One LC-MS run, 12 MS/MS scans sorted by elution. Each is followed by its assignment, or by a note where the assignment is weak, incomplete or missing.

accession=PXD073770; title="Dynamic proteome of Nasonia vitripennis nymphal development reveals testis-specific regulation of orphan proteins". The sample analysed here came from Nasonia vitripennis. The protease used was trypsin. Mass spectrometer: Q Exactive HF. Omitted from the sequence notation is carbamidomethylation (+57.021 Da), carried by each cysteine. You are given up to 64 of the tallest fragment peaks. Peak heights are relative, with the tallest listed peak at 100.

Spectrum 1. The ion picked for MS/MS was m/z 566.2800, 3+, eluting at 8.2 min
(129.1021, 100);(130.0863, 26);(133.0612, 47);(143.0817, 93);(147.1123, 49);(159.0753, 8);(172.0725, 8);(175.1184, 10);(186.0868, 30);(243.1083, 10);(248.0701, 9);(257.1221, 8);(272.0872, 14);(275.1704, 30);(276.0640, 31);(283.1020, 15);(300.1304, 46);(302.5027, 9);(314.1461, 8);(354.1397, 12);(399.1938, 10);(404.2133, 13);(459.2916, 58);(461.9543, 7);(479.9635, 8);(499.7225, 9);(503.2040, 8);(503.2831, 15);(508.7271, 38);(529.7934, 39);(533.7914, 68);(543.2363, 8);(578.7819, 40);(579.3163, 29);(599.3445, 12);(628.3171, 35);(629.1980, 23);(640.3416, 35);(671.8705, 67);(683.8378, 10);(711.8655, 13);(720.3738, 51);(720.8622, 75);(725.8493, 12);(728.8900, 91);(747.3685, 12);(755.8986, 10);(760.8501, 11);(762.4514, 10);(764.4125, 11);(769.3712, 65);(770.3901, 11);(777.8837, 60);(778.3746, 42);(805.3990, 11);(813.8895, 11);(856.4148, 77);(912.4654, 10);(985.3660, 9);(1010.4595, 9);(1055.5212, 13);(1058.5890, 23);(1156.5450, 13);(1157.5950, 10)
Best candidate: AANGQVTTEKAS[Phospho]PSKK
Estimated confidence: 90%
Other contenders: AANGQVTT[Phospho]EKASPSKK (5%)
The site of the modification is ambiguous.
Modifications: phosphorylation on S12 | Elemental formula: C67H118N21O28P | Protein's organism: Nasonia vitripennis | Precursor neutral mass: 1695.818 Da
Marked peaks for the first candidate: 147.11 y1+, 459.29 y4+, 1055.52 y9+, 1156.55 y10+, 578.78 y10++, 628.32 y11++, 720.86 y13++, 777.88 y14++, 143.08 b2+, 257.12 b3+, 314.15 b4+, 129.10 y1-H2O+, 130.09 y1-NH3+, 599.34 y6-H3PO4+, 404.21 y7-H2O++, 1058.59 y10-H3PO4+, 529.79 y10-H3PO4++, 683.84 y12-NH3++, 671.87 y13-H3PO4++, 711.87 y13-H2O++, 728.89 y14-H3PO4++, 769.37 y14-NH3++, 764.41 y15-H3PO4++, 172.07 int. NG, 186.09 int. AN, 243.11 int. ANG, 300.13 int. NGQ

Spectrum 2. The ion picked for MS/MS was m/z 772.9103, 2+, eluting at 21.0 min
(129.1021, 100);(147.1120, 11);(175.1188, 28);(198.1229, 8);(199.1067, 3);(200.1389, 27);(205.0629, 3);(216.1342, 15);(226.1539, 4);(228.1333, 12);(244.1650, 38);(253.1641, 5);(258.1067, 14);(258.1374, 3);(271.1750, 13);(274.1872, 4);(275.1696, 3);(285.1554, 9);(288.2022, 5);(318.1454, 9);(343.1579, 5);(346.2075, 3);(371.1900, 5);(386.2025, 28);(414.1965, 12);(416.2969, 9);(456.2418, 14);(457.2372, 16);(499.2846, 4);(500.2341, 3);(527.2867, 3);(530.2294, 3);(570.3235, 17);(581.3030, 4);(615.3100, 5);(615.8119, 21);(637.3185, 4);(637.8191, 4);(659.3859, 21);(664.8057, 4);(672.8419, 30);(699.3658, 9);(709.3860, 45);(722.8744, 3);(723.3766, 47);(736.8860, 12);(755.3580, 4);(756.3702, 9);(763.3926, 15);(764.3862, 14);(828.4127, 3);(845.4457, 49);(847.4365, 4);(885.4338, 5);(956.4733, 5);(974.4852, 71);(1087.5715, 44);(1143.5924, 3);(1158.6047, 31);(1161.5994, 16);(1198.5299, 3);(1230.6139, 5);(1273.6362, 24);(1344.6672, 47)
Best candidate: AKADALEADNEKLR picked at isotope +1
Estimated confidence: 99%
Other contenders: n/a
Modifications: none | Elemental formula: C64H110N20O24 | Protein's organism: Nasonia vitripennis | Precursor neutral mass: 1543.806 Da (M+1 peak)
Marked peaks: 175.12 y1+, 288.20 y2+, 416.30 y3+, 659.39 y5+, 845.45 y7+, 974.49 y8+, 1087.57 y9+, 1158.60 y10+, 1273.64 y11+, 637.32 y11++, 1344.67 y12+, 672.84 y12++, 736.89 y13++, 200.14 b2+, 271.18 b3+, 386.20 b4+, 457.24 b5+, 570.32 b6+, 699.37 b7+, 885.43 b9+, 500.23 b10++, 828.41 y7-NH3+, 956.47 y8-H2O+, 253.16 b3-H2O+, 763.39 precursor-H2O++, 258.11 int. ADA, 371.19 int. ADAL, 637.82 y11++ isotope

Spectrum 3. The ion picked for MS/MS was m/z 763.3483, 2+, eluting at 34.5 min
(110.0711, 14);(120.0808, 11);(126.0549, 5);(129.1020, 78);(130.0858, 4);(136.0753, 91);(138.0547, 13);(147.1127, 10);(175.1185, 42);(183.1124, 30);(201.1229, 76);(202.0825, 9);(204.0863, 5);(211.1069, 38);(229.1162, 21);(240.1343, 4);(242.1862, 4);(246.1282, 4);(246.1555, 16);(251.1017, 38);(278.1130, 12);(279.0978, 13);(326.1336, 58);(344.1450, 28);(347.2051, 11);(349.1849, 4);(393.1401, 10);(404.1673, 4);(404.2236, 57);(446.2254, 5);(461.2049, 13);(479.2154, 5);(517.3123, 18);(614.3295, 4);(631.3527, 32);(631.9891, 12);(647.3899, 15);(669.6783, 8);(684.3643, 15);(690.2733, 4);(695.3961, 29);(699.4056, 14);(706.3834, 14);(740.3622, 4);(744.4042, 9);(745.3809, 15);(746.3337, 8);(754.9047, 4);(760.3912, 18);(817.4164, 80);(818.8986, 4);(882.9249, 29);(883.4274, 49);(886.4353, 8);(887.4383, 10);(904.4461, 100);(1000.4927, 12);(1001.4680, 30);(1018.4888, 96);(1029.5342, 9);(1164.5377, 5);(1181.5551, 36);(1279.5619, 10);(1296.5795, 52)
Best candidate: EVDYNSGENLGTAR picked at isotope +1
Estimated confidence: 99%
Other contenders: n/a
Modifications: none | Elemental formula: C62H97N19O26 | Protein's organism: Nasonia vitripennis | Precursor neutral mass: 1524.682 Da (M+1 peak)
Marked peaks: 175.12 y1+, 246.16 y2+, 347.21 y3+, 404.22 y4+, 517.31 y5+, 631.35 y6+, 760.39 y7+, 817.42 y8+, 904.45 y9+, 1018.49 y10+, 1181.56 y11+, 1296.58 y12+, 229.12 b2+, 344.15 b3+, 614.33 y6-NH3+, 886.44 y9-H2O+, 1001.47 y10-NH3+, 1164.54 y11-NH3+, 211.11 b2-H2O+, 326.13 b3-H2O+, 690.27 b6-H2O+, 201.12 a2+, 202.08 int. NS, 251.10 int. DY-CO, 278.11 int. YN, 279.10 int. DY, 393.14 int. DYN, 136.08 immonium Y, 887.44 y9-H2O+ isotope

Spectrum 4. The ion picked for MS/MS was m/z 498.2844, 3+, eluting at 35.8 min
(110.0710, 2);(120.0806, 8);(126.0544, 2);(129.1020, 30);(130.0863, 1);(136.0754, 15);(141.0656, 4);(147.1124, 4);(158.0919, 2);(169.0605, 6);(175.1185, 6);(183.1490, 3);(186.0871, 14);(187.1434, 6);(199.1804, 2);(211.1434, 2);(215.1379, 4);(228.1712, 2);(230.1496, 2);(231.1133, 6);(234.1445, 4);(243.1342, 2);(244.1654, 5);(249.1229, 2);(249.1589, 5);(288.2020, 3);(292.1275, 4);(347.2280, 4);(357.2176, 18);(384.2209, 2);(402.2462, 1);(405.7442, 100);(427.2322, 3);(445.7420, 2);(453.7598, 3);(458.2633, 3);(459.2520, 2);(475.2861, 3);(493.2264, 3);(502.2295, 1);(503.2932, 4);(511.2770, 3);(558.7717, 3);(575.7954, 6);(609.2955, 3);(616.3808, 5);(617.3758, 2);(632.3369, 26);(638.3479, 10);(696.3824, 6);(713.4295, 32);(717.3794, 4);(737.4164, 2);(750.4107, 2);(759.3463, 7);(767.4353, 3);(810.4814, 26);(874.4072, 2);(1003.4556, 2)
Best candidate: VKLEDRGEYIIR picked at isotope +2
Estimated confidence: 99%
Other contenders: n/a
Modifications: none | Elemental formula: C66H111N19O20 | Precursor neutral mass: 1491.831 Da (M+2 peak)
Marked peaks: 175.12 y1+, 288.20 y2+, 750.41 y6+, 453.76 y7++, 511.28 y8++, 575.80 y9++, 632.34 y10++, 696.38 y11++, 228.17 b2+, 158.09 y1-NH3+, 211.14 b2-NH3+, 136.08 immonium Y

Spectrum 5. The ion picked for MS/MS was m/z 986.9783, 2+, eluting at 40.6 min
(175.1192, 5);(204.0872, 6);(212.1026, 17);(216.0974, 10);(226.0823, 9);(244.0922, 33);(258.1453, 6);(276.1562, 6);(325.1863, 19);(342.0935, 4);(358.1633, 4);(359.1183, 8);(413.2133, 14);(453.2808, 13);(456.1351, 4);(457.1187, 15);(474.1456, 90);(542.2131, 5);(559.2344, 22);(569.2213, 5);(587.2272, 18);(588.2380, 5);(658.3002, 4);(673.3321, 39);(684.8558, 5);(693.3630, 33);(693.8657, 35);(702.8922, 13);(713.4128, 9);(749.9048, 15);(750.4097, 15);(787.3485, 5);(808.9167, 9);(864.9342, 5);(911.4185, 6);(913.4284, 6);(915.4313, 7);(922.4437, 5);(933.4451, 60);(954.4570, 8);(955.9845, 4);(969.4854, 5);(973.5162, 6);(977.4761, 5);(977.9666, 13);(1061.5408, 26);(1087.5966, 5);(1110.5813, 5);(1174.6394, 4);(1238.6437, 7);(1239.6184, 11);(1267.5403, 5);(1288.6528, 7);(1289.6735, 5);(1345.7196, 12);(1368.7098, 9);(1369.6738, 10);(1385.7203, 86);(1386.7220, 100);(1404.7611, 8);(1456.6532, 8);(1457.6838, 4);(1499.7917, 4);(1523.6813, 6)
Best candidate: NEDDIPNIKPYPYHEK picked at isotope +1
Estimated confidence: 99%
Other contenders: n/a
Modifications: none | Elemental formula: C89H130N22O29 | Protein's organism: Nasonia vitripennis | Precursor neutral mass: 1971.942 Da (M+1 peak)
Marked peaks: 276.16 y2+, 413.21 y3+, 673.33 y5+, 933.45 y7+, 1061.54 y8+, 1174.64 y9+, 1288.65 y10+, 1385.72 y11+, 693.36 y11++, 749.90 y12++, 864.93 y14++, 244.09 b2+, 359.12 b3+, 474.15 b4+, 587.23 b5+, 911.42 b8+, 913.43 b15++, 258.15 y2-H2O+, 915.43 y7-H2O+, 1368.71 y11-NH3+, 684.86 y11-NH3++, 226.08 b2-H2O+, 342.09 b3-NH3+, 456.14 b4-H2O+, 457.12 b4-NH3+, 569.22 b5-H2O+, 216.10 a2+, 559.23 a5+, 977.48 precursor-H2O++, 977.97 precursor-NH3++, 212.10 int. PN, 325.19 int. IPN, 453.28 int. PNIK, 658.30 int. PYPYH, 693.87 y11++ isotope, 750.41 y12++ isotope, 1386.72 y11+ isotope

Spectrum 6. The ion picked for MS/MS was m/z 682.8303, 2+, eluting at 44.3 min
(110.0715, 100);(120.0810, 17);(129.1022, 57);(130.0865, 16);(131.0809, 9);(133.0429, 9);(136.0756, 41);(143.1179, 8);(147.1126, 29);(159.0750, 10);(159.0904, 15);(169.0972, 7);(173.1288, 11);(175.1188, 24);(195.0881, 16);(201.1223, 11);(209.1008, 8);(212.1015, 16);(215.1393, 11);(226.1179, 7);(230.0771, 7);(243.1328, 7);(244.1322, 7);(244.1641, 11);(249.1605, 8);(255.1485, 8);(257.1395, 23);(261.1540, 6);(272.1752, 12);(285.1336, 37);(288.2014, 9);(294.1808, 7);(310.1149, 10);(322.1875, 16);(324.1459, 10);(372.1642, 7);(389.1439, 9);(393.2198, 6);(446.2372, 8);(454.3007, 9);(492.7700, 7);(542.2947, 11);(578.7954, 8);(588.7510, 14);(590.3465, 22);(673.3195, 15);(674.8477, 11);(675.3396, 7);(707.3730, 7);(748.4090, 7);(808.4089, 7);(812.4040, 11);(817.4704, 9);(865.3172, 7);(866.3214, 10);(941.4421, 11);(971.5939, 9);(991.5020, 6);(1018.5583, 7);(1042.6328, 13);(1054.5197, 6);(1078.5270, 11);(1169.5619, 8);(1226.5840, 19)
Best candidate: HGDIEGFNVGYR picked at isotope +1
Estimated confidence: 80%
Other contenders: none of these (20%)
Precursor neutral mass: 1363.646 Da (M+1 peak)
Marked peaks: 175.12 y1+, 812.40 y7+, 941.44 y8+, 1054.52 y9+, 1169.56 y10+, 1226.58 y11+, 195.09 b2+, 310.11 b3+, 673.32 precursor-H2O++, 110.07 immonium H, 120.08 immonium F, 136.08 immonium Y

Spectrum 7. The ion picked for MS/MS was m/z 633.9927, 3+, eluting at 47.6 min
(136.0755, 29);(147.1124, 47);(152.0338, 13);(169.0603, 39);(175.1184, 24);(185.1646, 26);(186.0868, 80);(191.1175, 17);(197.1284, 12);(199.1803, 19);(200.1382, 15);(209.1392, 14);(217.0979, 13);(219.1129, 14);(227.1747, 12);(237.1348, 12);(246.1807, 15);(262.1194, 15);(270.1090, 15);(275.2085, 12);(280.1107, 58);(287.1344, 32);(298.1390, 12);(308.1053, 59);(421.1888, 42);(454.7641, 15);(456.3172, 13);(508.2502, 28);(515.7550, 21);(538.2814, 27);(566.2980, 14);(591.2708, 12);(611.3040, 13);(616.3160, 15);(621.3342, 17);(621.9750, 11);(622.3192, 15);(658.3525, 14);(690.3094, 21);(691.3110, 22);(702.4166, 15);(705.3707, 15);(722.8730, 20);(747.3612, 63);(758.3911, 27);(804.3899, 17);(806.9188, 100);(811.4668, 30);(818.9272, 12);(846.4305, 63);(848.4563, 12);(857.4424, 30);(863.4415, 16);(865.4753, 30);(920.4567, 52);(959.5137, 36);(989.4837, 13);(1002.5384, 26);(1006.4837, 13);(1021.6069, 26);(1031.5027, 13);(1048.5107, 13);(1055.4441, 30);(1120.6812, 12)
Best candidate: GQTPAEAELHYLENAKK picked at isotope +1
Estimated confidence: 99%
Other contenders: n/a
Modifications: none | Elemental formula: C83H131N23O28 | Precursor neutral mass: 1898.956 Da (M+1 peak)
Marked peaks: 147.11 y1+, 275.21 y2+, 702.42 y6+, 865.48 y7+, 1002.54 y8+, 658.35 y11++, 722.87 y12++, 758.39 y13++, 806.92 y14++, 538.28 y14+++, 857.44 y15++, 186.09 b2+, 287.13 b3+, 848.46 y7-NH3+, 169.06 b2-NH3+, 270.11 b3-NH3+, 298.14 int. PAE, 611.30 int. PAEAEL, 136.08 immonium Y

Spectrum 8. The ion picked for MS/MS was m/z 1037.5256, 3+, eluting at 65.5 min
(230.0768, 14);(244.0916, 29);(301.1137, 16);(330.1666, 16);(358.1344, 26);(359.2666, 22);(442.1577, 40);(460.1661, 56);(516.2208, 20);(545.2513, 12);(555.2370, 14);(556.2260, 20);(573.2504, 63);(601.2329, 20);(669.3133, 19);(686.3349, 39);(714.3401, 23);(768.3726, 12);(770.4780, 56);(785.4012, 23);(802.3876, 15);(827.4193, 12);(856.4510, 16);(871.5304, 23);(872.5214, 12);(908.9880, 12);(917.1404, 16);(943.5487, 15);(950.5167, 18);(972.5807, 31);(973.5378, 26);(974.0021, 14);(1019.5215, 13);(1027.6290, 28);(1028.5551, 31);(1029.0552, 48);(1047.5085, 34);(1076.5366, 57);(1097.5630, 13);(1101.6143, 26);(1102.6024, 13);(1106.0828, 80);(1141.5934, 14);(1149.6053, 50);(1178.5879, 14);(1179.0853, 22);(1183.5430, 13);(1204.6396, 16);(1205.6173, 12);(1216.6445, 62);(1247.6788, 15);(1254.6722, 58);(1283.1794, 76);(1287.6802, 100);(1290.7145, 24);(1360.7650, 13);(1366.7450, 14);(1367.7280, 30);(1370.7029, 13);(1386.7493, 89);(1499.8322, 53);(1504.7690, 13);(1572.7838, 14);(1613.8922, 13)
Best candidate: NDAGWGPISPNTPVVVHYKPGPASISYER picked at isotope +2
Estimated confidence: 90%
Other contenders: n/a
Modifications: none | Elemental formula: C141H210N38O42 | Precursor neutral mass: 3109.555 Da (M+2 peak)
Marked peaks: 1076.54 y10+, 1204.64 y11+, 1504.77 y13+, 1106.08 y20++, 1149.61 y21++, 1254.67 y23++, 1283.18 y24++, 230.08 b2+, 301.11 b3+, 358.13 b4+, 601.23 b6+, 1097.56 y20-NH3++, 1367.73 y25-NH3++, 244.09 int. DAG

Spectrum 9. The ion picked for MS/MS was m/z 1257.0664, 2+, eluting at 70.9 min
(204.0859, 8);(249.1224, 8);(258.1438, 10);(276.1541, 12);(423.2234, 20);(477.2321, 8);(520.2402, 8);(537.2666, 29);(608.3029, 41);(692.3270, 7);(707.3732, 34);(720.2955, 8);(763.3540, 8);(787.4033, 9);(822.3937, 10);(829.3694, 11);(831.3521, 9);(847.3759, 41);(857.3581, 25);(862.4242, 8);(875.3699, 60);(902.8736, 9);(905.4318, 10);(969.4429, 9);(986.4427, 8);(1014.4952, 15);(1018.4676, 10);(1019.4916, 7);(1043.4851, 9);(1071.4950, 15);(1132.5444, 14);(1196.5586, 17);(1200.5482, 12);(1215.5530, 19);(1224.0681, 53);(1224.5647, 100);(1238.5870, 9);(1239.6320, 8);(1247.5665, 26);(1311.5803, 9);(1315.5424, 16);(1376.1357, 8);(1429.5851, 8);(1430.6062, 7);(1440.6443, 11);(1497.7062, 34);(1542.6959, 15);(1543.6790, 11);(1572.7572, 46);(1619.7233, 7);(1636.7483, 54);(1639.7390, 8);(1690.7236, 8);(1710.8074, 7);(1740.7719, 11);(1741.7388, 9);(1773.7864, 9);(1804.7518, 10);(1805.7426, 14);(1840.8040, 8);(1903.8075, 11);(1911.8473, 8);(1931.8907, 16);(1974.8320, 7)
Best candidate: FTIDCTHPVEDNIM[Oxidation]DVANFEK picked at isotope +2
Estimated confidence: 99%
Other contenders: n/a
Modifications: oxidation on M14 | Elemental formula: C108H163N27O38S2 | Protein's organism: Nasonia vitripennis | Precursor neutral mass: 2512.118 Da (M+2 peak)
Marked peaks: 276.15 y2+, 423.22 y3+, 537.27 y4+, 608.30 y5+, 707.37 y6+, 822.39 y7+, 969.44 y8+, 1196.56 y10+, 1311.58 y11+, 1440.64 y12+, 1636.75 y14+, 1773.79 y15+, 249.12 b2+, 477.23 b4+, 875.37 b7+, 1071.50 b9+, 1200.55 b10+, 1315.54 b11+, 1429.59 b12+, 1542.70 b13+, 1804.75 b15+, 902.87 b15++, 1903.81 b16+, 1974.83 b17+, 258.14 y2-H2O+, 520.24 y4-NH3+, 905.43 y8-CH4SO+, 1572.76 y14-CH4SO+, 1619.72 y14-NH3+, 720.30 b6-H2O+, 857.36 b7-H2O+, 847.38 a7+, 1224.07 precursor-CH4SO++, 1247.57 precursor-NH3++, 1224.56 precursor-CH4SO++ isotope, 1805.74 b15+ isotope

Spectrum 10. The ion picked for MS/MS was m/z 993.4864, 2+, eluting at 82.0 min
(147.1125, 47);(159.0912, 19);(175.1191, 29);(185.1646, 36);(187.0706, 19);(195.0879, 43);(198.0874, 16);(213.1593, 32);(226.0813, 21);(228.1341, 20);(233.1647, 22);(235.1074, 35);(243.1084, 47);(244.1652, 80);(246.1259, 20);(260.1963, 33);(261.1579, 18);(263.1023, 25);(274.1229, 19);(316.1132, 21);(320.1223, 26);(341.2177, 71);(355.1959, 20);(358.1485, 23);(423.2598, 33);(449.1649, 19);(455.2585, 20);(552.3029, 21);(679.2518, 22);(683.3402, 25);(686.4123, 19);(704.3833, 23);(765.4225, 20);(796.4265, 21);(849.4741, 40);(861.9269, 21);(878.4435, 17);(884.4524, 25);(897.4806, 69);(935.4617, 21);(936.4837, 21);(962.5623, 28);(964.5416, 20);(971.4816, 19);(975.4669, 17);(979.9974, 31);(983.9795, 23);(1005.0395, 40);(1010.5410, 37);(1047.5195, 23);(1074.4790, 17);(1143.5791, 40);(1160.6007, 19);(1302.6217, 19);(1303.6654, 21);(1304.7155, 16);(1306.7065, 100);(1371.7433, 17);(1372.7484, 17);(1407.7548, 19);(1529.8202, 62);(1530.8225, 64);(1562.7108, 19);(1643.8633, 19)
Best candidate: DFGEETPAKDVLMEYLK picked at isotope +1
Estimated confidence: 99%
Other contenders: n/a
Modifications: none | Elemental formula: C89H137N19O30S | Protein's organism: Nasonia vitripennis | Precursor neutral mass: 1984.958 Da (M+1 peak)
Marked peaks: 147.11 y1+, 260.20 y2+, 423.26 y3+, 552.30 y4+, 683.34 y5+, 796.43 y6+, 1306.71 y11+, 1407.75 y12+, 704.38 y12++, 861.93 y15++, 935.46 y16++, 263.10 b2+, 320.12 b3+, 449.16 b4+, 679.25 b6+, 1302.62 b12+, 1562.71 b14+, 235.11 a2+, 983.98 precursor-H2O++, 316.11 int. GEE

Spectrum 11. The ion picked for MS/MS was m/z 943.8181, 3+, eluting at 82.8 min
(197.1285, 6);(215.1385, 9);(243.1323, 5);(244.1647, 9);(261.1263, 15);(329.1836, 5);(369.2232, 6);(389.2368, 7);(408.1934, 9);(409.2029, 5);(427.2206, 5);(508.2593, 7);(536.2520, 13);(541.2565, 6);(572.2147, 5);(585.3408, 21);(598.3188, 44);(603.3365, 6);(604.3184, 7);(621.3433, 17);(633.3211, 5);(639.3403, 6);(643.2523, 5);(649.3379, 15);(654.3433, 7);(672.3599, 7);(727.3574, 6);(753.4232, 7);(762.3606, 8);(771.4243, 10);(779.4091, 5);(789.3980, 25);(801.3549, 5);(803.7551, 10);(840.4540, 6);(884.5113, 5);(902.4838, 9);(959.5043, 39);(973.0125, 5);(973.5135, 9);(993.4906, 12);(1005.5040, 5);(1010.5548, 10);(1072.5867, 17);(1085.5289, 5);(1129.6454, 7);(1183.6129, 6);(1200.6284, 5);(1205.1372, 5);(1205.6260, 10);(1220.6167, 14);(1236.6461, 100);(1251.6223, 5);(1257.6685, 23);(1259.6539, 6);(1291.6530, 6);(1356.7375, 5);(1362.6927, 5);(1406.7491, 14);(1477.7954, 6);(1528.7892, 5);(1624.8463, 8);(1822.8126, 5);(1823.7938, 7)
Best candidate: EITTGGIVLACGQGDVGQLGLGEDVLEK picked at isotope +1
Estimated confidence: 98%
Other contenders: n/a
Modifications: only the fixed ones | Elemental formula: C120H202N32O44S | Protein's organism: Nasonia vitripennis | Precursor neutral mass: 2828.432 Da (M+1 peak)
Marked peaks: 389.24 y3+, 603.34 y5+, 789.40 y7+, 902.48 y8+, 959.50 y9+, 1072.59 y10+, 1257.67 y12+, 1356.74 y13+, 1528.79 y15+, 243.13 b2+, 672.36 b7+, 771.42 b8+, 884.51 b9+, 1183.61 y11-NH3+, 427.22 b4-H2O+, 541.26 b6-H2O+, 654.34 b7-H2O+, 753.42 b8-H2O+, 215.14 a2+, 329.18 int. TGGI

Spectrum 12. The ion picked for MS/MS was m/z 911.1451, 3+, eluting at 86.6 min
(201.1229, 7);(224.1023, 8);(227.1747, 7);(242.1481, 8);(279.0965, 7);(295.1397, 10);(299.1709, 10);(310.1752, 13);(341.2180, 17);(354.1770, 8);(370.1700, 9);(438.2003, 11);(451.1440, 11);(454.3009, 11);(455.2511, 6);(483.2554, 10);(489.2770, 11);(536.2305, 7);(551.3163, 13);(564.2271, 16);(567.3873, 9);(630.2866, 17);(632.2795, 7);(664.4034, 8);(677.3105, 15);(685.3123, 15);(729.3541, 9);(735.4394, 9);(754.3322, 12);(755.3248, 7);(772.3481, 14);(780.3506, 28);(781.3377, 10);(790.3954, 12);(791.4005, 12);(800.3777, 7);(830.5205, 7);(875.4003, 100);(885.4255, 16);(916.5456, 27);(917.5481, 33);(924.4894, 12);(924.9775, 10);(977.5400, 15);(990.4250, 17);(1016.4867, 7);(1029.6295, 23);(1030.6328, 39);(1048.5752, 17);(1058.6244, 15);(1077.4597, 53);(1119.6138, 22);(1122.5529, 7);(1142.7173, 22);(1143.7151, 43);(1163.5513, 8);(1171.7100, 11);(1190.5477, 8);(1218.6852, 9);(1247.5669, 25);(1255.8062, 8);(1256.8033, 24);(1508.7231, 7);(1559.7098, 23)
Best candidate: VLQLLSSGLFLPGSAGISDPCEGGSIR picked at isotope +1
Estimated confidence: 90%
Other contenders: n/a
Modifications: only the fixed ones | Elemental formula: C119H196N32O39S | Protein's organism: Nasonia vitripennis | Precursor neutral mass: 2730.413 Da (M+1 peak)
Marked peaks: 489.28 y5+, 875.40 y8+, 438.20 y8++, 990.43 y9+, 1077.46 y10+, 1190.55 y11+, 1247.57 y12+, 1559.71 y16+, 780.35 y16++, 341.22 b3+, 454.30 b4+, 567.39 b5+, 1058.62 b10+, 1171.71 b11+, 1030.63 a10+, 1143.72 a11+, 242.15 int. AGI, 370.17 int. PGSAG, 483.26 int. PGSAGI